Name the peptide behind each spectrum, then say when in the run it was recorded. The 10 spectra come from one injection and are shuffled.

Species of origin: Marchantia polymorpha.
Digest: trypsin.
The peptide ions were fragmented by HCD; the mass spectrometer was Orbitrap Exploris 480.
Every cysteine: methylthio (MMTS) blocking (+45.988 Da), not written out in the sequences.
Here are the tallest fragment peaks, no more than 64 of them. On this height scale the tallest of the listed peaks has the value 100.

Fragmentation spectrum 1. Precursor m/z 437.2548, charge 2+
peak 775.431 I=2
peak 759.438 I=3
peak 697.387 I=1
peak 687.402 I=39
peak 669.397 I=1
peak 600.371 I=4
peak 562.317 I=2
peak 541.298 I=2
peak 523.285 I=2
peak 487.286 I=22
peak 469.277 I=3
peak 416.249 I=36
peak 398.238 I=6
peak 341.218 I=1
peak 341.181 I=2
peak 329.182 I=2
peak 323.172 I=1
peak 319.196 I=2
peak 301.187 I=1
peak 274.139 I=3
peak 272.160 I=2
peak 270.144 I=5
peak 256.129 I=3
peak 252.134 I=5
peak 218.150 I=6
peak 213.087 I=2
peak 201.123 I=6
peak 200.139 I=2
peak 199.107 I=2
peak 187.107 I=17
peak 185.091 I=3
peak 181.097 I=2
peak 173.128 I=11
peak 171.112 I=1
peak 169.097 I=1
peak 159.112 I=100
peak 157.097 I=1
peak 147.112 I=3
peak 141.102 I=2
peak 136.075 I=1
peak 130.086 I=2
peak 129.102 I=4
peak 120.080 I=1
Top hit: SVSIAPTAK
P(correct): 0.99
Other candidates: none close
Explained peaks:
| m/z | ion |
|---|---|
| 147.112 | y1 |
| 218.150 | y2 |
| 319.196 | y3 |
| 416.249 | y4 |
| 487.286 | y5 |
| 600.371 | y6 |
| 687.402 | y7 |
| 187.107 | b2 |
| 274.139 | b3 |
| 129.102 | y1-H2O |
| 130.086 | y1-NH3 |
| 200.139 | y2-H2O |
| 201.123 | y2-NH3 |
| 301.187 | y3-H2O |
| 398.238 | y4-H2O |
| 469.277 | y5-H2O |
| 669.397 | y7-H2O |
| 169.097 | b2-H2O |
| 256.129 | b3-H2O |
| 159.112 | a2 |
| 171.112 | PT-CO internal |
| 181.097 | PT-H2O internal |
| 199.107 | PT internal |
| 252.134 | APT-H2O internal |
| 270.144 | APT internal |
| 272.160 | SIA internal |
| 341.181 | APTA internal |
Recorded at 32.7 min

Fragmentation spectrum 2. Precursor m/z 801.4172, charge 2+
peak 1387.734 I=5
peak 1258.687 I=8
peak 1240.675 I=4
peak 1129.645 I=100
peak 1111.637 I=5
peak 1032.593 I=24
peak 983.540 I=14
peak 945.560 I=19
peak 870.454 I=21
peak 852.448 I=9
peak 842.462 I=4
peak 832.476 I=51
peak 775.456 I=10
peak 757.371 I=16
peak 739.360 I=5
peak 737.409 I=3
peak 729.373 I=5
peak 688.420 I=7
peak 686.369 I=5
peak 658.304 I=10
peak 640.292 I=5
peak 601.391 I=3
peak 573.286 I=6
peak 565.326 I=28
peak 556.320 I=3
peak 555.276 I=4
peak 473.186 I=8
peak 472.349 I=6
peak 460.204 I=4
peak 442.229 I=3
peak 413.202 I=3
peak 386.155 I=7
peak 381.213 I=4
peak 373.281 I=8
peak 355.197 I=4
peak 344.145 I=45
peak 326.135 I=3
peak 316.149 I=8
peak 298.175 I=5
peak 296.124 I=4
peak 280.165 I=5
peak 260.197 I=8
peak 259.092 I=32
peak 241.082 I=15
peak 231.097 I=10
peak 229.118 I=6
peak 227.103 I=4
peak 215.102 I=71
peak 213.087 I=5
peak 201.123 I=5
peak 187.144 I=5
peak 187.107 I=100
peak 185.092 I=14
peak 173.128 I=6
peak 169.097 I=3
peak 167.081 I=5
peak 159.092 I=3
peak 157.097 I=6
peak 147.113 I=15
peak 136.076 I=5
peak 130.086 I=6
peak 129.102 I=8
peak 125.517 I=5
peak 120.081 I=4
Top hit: DVEEPSLGSSEVLIK
P(correct): 0.99
Other candidates: none close
Explained peaks:
| m/z | ion |
|---|---|
| 147.113 | y1 |
| 260.197 | y2 |
| 373.281 | y3 |
| 472.349 | y4 |
| 601.391 | y5 |
| 688.420 | y6 |
| 775.456 | y7 |
| 832.476 | y8 |
| 945.560 | y9 |
| 1032.593 | y10 |
| 1129.645 | y11 |
| 565.326 | y11++ |
| 1258.687 | y12 |
| 1387.734 | y13 |
| 215.102 | b2 |
| 344.145 | b3 |
| 473.186 | b4 |
| 129.102 | y1-H2O |
| 130.086 | y1-NH3 |
| 1111.637 | y11-H2O |
| 556.320 | y11-H2O++ |
| 1240.675 | y12-H2O |
| 326.135 | b3-H2O |
| 187.107 | a2 |
| 316.149 | a3 |
| 157.097 | PS-CO internal |
| 167.081 | PS-H2O internal |
| 173.128 | SL-CO internal |
| 185.092 | PS internal |
| 201.123 | SL internal |
| 227.103 | EP internal |
| 229.118 | VE internal |
| 231.097 | EE-CO internal |
| 241.082 | EE-H2O internal |
| 259.092 | EE internal |
| 280.165 | PSL-H2O internal |
| 298.175 | PSL internal |
| 355.197 | PSLG internal |
| 442.229 | PSLGS internal |
Recorded at 86.1 min

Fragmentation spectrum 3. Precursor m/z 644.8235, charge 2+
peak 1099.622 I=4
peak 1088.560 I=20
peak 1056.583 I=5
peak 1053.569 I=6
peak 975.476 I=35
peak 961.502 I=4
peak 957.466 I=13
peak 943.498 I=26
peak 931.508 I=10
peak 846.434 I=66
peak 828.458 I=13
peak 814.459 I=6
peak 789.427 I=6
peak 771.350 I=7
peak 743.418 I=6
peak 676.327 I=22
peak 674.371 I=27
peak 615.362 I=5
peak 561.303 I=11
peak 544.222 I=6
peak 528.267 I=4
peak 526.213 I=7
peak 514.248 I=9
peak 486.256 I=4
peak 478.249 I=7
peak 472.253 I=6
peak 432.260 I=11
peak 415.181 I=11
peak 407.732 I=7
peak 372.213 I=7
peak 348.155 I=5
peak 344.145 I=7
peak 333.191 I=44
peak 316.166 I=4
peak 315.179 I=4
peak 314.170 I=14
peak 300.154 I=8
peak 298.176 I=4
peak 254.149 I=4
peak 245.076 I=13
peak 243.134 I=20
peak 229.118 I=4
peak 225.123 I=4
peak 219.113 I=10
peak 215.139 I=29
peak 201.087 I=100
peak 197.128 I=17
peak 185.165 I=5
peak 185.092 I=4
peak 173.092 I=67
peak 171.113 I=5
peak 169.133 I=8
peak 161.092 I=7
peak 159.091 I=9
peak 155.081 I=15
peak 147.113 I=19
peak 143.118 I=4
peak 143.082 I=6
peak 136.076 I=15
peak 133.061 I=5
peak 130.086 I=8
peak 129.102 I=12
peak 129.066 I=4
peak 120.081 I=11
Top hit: AELEGIDEVWK
P(correct): 0.99
Other candidates: none close
Explained peaks:
| m/z | ion |
|---|---|
| 147.113 | y1 |
| 333.191 | y2 |
| 432.260 | y3 |
| 561.303 | y4 |
| 676.327 | y5 |
| 846.434 | y7 |
| 975.476 | y8 |
| 1088.560 | y9 |
| 201.087 | b2 |
| 314.170 | b3 |
| 129.102 | y1-H2O |
| 130.086 | y1-NH3 |
| 315.179 | y2-H2O |
| 316.166 | y2-NH3 |
| 957.466 | y8-H2O |
| 173.092 | a2 |
| 143.118 | GI-CO internal |
| 171.113 | GI internal |
| 215.139 | EL-CO internal |
| 225.123 | EL-H2O internal |
| 229.118 | ID internal |
| 243.134 | EL internal |
| 245.076 | DE internal |
| 300.154 | LEG internal |
| 344.145 | DEV internal |
| 415.181 | EGID internal |
| 159.091 | immonium W |
Recorded at 89.2 min

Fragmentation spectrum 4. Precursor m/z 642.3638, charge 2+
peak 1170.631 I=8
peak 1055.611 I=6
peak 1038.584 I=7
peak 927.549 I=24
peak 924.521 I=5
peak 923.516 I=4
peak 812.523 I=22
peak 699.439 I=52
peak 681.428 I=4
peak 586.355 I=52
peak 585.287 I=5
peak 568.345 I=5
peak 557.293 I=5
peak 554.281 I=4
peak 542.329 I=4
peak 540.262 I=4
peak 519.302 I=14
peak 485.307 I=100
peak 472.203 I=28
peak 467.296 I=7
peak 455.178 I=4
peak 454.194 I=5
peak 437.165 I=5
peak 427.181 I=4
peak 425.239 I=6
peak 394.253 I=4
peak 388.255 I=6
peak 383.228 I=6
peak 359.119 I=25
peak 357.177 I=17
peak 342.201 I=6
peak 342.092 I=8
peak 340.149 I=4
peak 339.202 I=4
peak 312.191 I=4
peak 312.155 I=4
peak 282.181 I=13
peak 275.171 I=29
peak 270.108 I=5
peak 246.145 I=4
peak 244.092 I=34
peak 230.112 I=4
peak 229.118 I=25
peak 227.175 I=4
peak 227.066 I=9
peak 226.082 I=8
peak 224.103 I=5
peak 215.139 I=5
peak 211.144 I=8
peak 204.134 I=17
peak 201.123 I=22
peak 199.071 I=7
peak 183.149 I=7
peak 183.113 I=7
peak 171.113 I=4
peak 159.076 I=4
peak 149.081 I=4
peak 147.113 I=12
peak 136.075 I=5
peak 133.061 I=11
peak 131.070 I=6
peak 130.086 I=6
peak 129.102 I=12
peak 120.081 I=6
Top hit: LDQDILTPLAGK
P(correct): 0.99
Other candidates: none close
Explained peaks:
| m/z | ion |
|---|---|
| 147.113 | y1 |
| 204.134 | y2 |
| 275.171 | y3 |
| 388.255 | y4 |
| 485.307 | y5 |
| 586.355 | y6 |
| 699.439 | y7 |
| 812.523 | y8 |
| 927.549 | y9 |
| 1055.611 | y10 |
| 1170.631 | y11 |
| 229.118 | b2 |
| 357.177 | b3 |
| 472.203 | b4 |
| 585.287 | b5 |
| 129.102 | y1-H2O |
| 130.086 | y1-NH3 |
| 568.345 | y6-H2O |
| 681.428 | y7-H2O |
| 1038.584 | y10-NH3 |
| 519.302 | y10-H2O++ |
| 340.149 | b3-NH3 |
| 454.194 | b4-H2O |
| 455.178 | b4-NH3 |
| 201.123 | a2 |
| 557.293 | a5 |
| 183.149 | PL-CO internal |
| 211.144 | PL internal |
| 215.139 | LT internal |
| 227.175 | IL internal |
| 244.092 | DQ internal |
| 282.181 | PLA internal |
| 312.191 | LTP internal |
| 339.202 | PLAG internal |
| 342.201 | DIL internal |
| 359.119 | DQD internal |
| 383.228 | TPLA internal |
Recorded at 85.2 min

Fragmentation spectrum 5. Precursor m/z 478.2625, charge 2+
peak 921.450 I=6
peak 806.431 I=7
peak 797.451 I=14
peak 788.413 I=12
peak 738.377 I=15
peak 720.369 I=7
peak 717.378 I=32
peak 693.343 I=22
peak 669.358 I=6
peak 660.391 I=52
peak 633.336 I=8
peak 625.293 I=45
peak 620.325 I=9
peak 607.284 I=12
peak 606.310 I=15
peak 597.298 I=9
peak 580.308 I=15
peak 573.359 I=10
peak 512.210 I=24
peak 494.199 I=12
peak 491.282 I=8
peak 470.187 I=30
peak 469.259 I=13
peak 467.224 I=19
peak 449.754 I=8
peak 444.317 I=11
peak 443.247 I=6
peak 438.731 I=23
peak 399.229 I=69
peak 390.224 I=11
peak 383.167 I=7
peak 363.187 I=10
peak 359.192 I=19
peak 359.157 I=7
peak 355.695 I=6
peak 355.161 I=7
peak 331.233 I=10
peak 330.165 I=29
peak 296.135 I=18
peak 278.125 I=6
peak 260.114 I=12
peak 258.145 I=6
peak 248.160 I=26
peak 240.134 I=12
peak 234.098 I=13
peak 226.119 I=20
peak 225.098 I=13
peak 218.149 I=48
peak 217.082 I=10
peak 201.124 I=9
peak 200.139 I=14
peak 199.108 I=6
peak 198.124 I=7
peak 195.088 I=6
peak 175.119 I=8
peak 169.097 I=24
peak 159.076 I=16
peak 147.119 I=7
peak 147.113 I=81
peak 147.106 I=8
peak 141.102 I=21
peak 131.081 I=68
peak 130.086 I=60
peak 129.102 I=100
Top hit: GTHSELLAK
P(correct): 0.99
Other candidates: none close
Explained peaks:
| m/z | ion |
|---|---|
| 147.113 | y1 |
| 218.149 | y2 |
| 331.233 | y3 |
| 444.317 | y4 |
| 573.359 | y5 |
| 660.391 | y6 |
| 797.451 | y7 |
| 399.229 | y7++ |
| 449.754 | y8++ |
| 159.076 | b2 |
| 296.135 | b3 |
| 383.167 | b4 |
| 512.210 | b5 |
| 625.293 | b6 |
| 738.377 | b7 |
| 129.102 | y1-H2O |
| 130.086 | y1-NH3 |
| 200.139 | y2-H2O |
| 201.124 | y2-NH3 |
| 390.224 | y7-H2O++ |
| 278.125 | b3-H2O |
| 494.199 | b5-H2O |
| 607.284 | b6-H2O |
| 720.369 | b7-H2O |
| 131.081 | a2 |
| 597.298 | a6 |
| 469.259 | p-H2O++ |
| 217.082 | SE internal |
| 225.098 | HS internal |
| 330.165 | SEL internal |
| 443.247 | SELL internal |
| 467.224 | HSEL internal |
Recorded at 22.3 min

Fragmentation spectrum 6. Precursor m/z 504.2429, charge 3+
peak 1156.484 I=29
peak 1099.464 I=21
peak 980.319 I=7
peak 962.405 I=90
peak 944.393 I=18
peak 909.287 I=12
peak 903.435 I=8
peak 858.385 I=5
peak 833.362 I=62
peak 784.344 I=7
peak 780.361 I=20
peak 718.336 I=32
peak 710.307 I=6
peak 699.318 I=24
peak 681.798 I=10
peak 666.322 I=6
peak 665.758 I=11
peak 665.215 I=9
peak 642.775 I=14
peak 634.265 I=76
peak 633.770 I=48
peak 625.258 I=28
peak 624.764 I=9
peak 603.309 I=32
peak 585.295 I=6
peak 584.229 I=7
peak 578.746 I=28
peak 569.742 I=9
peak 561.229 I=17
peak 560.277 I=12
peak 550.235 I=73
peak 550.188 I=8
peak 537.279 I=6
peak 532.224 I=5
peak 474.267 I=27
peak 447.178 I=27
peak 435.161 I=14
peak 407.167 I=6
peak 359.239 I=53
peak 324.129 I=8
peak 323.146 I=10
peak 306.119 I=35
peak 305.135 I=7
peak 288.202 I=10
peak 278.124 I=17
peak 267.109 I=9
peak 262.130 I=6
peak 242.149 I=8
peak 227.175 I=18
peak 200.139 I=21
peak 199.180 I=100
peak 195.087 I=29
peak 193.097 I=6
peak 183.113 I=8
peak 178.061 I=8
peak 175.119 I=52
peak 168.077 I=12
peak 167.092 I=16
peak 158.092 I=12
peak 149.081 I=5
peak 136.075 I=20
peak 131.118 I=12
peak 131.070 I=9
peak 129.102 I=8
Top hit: LLQGHEDDEDAIR
P(correct): 0.99
Other candidates: none close
Explained peaks:
| m/z | ion |
|---|---|
| 175.119 | y1 |
| 288.202 | y2 |
| 359.239 | y3 |
| 474.267 | y4 |
| 603.309 | y5 |
| 718.336 | y6 |
| 833.362 | y7 |
| 962.405 | y8 |
| 1099.464 | y9 |
| 550.235 | y9++ |
| 1156.484 | y10 |
| 578.746 | y10++ |
| 642.775 | y11++ |
| 699.318 | y12++ |
| 227.175 | b2 |
| 158.092 | y1-NH3 |
| 585.295 | y5-H2O |
| 944.393 | y8-H2O |
| 569.742 | y10-H2O++ |
| 633.770 | y11-H2O++ |
| 634.265 | y11-NH3++ |
| 199.180 | a2 |
| 167.092 | GH-CO internal |
| 195.087 | GH internal |
| 242.149 | LQ internal |
| 267.109 | HE internal |
| 306.119 | GHE-H2O internal |
| 323.146 | QGH internal |
| 324.129 | GHE internal |
Recorded at 42.6 min

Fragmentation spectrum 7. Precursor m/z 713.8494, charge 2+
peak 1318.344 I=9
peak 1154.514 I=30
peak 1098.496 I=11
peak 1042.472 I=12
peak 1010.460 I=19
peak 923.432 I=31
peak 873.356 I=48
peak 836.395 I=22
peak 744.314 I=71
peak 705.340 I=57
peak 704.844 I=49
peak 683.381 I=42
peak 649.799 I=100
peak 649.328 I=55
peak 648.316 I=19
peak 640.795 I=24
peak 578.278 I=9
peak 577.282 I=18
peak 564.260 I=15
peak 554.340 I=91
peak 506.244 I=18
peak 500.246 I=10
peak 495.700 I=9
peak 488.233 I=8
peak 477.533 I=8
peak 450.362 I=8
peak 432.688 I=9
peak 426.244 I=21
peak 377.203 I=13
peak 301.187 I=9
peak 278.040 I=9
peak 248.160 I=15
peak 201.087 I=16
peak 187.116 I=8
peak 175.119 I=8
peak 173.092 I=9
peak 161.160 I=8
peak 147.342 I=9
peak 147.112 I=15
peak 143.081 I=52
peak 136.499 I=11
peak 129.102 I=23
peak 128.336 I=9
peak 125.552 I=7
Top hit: EVRDEDEPRPGK
P(correct): 0.99
Other candidates: none close
Explained peaks:
| m/z | ion |
|---|---|
| 147.112 | y1 |
| 301.187 | y3 |
| 554.340 | y5 |
| 683.381 | y6 |
| 1042.472 | y9 |
| 649.328 | y11++ |
| 500.246 | b4 |
| 744.314 | b6 |
| 873.356 | b7 |
| 640.795 | b11++ |
| 129.102 | y1-H2O |
| 704.844 | p-H2O++ |
| 705.340 | p-NH3++ |
Further peaks fit a co-eluting peptide: AAEGSSSSTAAEETK [z=2] - b2 143.081, y2 248.160, y3 377.203, y4 506.244, y5 577.282, y6 648.316, y8 836.395, y9 923.432, y10 1010.460, y12 1154.514
Recorded at 16.5 min

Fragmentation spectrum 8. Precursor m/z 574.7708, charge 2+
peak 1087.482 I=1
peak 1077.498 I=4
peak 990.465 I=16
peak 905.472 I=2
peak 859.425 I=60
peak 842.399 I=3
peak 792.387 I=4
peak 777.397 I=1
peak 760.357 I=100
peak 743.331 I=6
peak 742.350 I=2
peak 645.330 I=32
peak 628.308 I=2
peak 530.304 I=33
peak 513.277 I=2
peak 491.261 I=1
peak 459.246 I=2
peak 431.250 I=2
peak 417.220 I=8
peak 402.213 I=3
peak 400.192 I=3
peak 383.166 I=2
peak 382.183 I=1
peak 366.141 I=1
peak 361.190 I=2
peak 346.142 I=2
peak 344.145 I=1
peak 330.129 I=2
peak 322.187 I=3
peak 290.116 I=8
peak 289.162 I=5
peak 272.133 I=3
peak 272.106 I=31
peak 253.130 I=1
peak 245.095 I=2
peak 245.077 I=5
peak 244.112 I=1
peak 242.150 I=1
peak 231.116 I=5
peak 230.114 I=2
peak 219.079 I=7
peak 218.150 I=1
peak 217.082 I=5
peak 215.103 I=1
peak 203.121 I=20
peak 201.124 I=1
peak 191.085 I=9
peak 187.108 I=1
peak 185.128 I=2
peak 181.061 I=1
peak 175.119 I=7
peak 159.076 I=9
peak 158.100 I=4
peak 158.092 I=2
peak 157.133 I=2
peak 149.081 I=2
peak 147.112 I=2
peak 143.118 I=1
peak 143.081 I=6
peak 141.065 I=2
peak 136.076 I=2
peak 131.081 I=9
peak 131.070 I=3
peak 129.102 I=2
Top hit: ASMVDDLQNR
P(correct): 0.99
Other candidates: none close
Explained peaks:
| m/z | ion |
|---|---|
| 175.119 | y1 |
| 289.162 | y2 |
| 417.220 | y3 |
| 530.304 | y4 |
| 645.330 | y5 |
| 760.357 | y6 |
| 859.425 | y7 |
| 990.465 | y8 |
| 1077.498 | y9 |
| 159.076 | b2 |
| 290.116 | b3 |
| 158.092 | y1-NH3 |
| 272.133 | y2-NH3 |
| 400.192 | y3-NH3 |
| 513.277 | y4-NH3 |
| 628.308 | y5-NH3 |
| 742.350 | y6-H2O |
| 743.331 | y6-NH3 |
| 842.399 | y7-NH3 |
| 141.065 | b2-H2O |
| 272.106 | b3-H2O |
| 131.081 | a2 |
| 187.108 | VD-CO internal |
| 191.085 | SM-CO internal |
| 203.121 | MV-CO internal |
| 215.103 | VD internal |
| 219.079 | SM internal |
| 231.116 | MV internal |
| 242.150 | LQ internal |
| 330.129 | VDD internal |
| 344.145 | DDL internal |
| 346.142 | MVD internal |
Recorded at 53.7 min

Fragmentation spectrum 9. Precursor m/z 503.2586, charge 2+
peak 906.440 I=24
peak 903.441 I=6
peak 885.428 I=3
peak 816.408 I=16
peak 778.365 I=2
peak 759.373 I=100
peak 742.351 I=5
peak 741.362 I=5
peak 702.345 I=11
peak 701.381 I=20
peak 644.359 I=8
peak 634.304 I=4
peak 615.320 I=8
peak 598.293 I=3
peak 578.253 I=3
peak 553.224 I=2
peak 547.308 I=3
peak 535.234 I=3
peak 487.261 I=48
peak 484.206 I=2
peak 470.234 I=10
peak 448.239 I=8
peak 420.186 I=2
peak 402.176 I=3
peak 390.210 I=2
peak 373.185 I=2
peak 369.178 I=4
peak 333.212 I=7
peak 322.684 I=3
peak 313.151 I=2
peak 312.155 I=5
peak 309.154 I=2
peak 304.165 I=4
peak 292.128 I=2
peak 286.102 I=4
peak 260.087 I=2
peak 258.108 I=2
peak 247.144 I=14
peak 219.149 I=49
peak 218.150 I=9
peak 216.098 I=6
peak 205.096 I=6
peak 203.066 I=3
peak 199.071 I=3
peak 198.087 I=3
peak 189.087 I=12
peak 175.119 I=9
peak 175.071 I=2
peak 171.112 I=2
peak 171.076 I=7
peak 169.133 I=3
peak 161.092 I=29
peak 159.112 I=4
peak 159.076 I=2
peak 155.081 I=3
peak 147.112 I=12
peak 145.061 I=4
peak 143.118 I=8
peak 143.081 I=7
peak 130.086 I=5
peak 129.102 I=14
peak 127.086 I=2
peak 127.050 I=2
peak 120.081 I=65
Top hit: VFGSQPSQR
P(correct): 0.99
Other candidates: none close
Explained peaks:
| m/z | ion |
|---|---|
| 175.119 | y1 |
| 390.210 | y3 |
| 487.261 | y4 |
| 615.320 | y5 |
| 702.345 | y6 |
| 759.373 | y7 |
| 906.440 | y8 |
| 247.144 | b2 |
| 304.165 | b3 |
| 470.234 | y4-NH3 |
| 741.362 | y7-H2O |
| 742.351 | y7-NH3 |
| 373.185 | b4-H2O |
| 598.293 | b6-H2O |
| 219.149 | a2 |
| 127.050 | GS-H2O internal |
| 145.061 | GS internal |
| 198.087 | SQ-H2O internal |
| 205.096 | FG internal |
| 216.098 | SQ internal |
| 292.128 | FGS internal |
| 313.151 | SQP internal |
| 420.186 | FGSQ internal |
| 120.081 | immonium F |
Further peaks fit a co-eluting peptide: TSDGPVDSVK [z=2] - y1 147.112, b2 189.087, y3 333.212, y4 448.239, y5 547.308, y6 644.359, y7 701.381, y8 816.408, y9 903.441
Recorded at 28.5 min

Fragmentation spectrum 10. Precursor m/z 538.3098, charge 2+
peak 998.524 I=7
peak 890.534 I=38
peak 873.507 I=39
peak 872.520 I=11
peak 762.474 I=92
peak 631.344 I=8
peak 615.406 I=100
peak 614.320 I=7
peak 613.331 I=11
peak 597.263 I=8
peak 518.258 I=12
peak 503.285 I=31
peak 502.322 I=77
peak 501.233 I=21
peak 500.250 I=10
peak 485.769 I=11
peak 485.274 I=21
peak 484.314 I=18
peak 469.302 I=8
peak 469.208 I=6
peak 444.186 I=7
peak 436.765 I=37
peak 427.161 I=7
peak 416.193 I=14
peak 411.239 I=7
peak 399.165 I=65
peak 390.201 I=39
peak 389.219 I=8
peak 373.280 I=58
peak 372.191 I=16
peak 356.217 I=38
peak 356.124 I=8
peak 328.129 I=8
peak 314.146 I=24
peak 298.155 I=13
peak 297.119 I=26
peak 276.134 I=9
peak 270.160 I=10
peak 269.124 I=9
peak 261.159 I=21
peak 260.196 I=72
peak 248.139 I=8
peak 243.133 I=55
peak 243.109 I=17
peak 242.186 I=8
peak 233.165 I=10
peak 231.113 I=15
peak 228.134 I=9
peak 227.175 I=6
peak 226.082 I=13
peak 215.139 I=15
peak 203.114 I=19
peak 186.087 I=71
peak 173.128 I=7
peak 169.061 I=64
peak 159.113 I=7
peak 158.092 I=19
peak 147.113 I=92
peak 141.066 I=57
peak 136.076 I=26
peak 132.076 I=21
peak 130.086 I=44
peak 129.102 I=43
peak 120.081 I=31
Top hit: ANQFLELLK
P(correct): 0.99
Other candidates: none close
Explained peaks:
| m/z | ion |
|---|---|
| 147.113 | y1 |
| 260.196 | y2 |
| 373.280 | y3 |
| 502.322 | y4 |
| 615.406 | y5 |
| 762.474 | y6 |
| 890.534 | y7 |
| 186.087 | b2 |
| 314.146 | b3 |
| 129.102 | y1-H2O |
| 130.086 | y1-NH3 |
| 242.186 | y2-H2O |
| 484.314 | y4-H2O |
| 872.520 | y7-H2O |
| 873.507 | y7-NH3 |
| 436.765 | y7-H2O++ |
| 169.061 | b2-NH3 |
| 297.119 | b3-NH3 |
| 444.186 | b4-NH3 |
| 158.092 | a2 |
| 215.139 | LE-CO internal |
| 227.175 | LL internal |
| 233.165 | FL-CO internal |
| 243.109 | NQ internal |
| 243.133 | LE internal |
| 248.139 | QF-CO internal |
| 261.159 | FL internal |
| 276.134 | QF internal |
| 356.217 | LEL internal |
| 372.191 | FLE-H2O internal |
| 389.219 | QFL internal |
| 390.201 | FLE internal |
| 469.302 | LELL internal |
| 503.285 | FLEL internal |
| 518.258 | QFLE internal |
| 120.081 | immonium F |
Recorded at 95.8 min